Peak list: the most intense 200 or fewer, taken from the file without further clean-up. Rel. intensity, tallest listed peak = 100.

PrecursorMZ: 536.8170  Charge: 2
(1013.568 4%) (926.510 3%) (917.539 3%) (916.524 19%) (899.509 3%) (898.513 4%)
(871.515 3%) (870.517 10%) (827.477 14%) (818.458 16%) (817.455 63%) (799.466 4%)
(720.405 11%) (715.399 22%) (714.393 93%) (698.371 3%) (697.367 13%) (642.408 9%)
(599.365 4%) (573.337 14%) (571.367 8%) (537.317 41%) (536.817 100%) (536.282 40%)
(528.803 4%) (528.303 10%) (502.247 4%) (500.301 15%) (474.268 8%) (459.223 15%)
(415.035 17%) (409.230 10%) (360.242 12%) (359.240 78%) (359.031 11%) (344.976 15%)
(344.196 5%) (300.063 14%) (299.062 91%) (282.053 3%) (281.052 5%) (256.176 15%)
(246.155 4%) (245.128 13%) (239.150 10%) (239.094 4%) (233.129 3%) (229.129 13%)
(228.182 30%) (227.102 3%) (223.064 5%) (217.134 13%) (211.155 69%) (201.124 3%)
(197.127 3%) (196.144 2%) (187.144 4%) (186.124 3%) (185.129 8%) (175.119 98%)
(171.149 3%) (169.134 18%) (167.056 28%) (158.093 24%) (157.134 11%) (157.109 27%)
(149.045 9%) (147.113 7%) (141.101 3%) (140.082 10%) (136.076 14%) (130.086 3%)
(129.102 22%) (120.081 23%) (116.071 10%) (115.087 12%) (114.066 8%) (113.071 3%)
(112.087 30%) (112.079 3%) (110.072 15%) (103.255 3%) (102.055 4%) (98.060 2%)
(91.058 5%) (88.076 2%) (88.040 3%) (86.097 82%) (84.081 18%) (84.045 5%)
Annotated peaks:
- 86.097: Imm-L/I
- 88.040: Imm-D
- 112.087: Imm-R-NH3
- 120.081: Imm-F
- 157.109: y1-H2O
- 157.134: LA-CO internal
- 158.093: y1-NH3
- 169.134: VP-CO internal
- 175.119: y1
- 185.129: LA internal
- 197.127: VP internal
- 217.134: PF-CO internal
- 228.182: a2
- 229.129: y2-NH3
- 239.150: b2-NH3
- 245.128: PF internal
- 246.155: y2
- 256.176: b2
- 344.196: VPF internal
- 359.240: y3
- 360.242: y3 isotope
- 409.230: y7 2+
- 459.223: PFVD internal
- 474.268: y4
- 500.301: b4
- 528.303: p-NH3 2+
- 528.803: p-NH3 2+ isotope
- 536.817: p 2+
- 537.317: p 2+ isotope
- 571.367: a5
- 573.337: y5
- 599.365: b5
- 697.367: b6-NH3
- 698.371: b6-NH3 isotope
- 714.393: b6
- 715.399: b6 isotope
- 720.405: y6
- 817.455: y7
- 818.458: y7 isotope
- 827.477: b7
- 870.517: a8
- 871.515: a8 isotope
- 898.513: b8
- 899.509: b8 isotope
- 916.524: y8
Assignment: RVPFVDLAR, 99%
Modified residues: none
Theoretical neutral mass: 1071.6189 Da
Matched intensity: 67%
Backbone bonds with an ion: 8 of 8
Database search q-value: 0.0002
From protein: DNA replication and repair protein RecF (recF, N0AZV7)
Protein positions: 64-72

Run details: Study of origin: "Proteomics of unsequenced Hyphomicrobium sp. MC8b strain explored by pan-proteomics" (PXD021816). Origin (species): Hyphomicrobium sp. MC8b. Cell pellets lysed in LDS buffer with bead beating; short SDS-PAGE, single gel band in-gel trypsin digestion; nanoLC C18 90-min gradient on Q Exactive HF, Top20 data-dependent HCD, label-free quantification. Conditions of this sample: strain: MC8b; material: cells; medium: mineral minimal medium; time: exponential phase; genome: PRJEB40967. Proteins were subjected to digestion with trypsin. The peptides were measured on Q Exactive HF.